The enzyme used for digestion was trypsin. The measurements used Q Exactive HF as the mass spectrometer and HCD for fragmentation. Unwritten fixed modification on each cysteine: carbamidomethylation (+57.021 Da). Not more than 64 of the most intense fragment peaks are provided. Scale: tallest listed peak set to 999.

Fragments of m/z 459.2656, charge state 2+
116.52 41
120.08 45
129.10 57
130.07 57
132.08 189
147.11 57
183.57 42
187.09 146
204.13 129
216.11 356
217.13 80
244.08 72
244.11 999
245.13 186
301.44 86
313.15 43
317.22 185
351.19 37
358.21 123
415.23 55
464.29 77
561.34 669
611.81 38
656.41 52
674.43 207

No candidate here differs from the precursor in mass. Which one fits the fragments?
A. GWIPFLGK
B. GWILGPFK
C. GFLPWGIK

A

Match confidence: confident, 99%
Peak labels: 120.08 (Imm-F); 129.10 (y1-H2O); 147.11 (y1); 204.13 (y2); 216.11 (a2); 244.11 (b2); 317.22 (y3); 358.21 (internal IPF); 415.23 (internal PFLG); 464.29 (y4); 561.34 (y5); 674.43 (y6)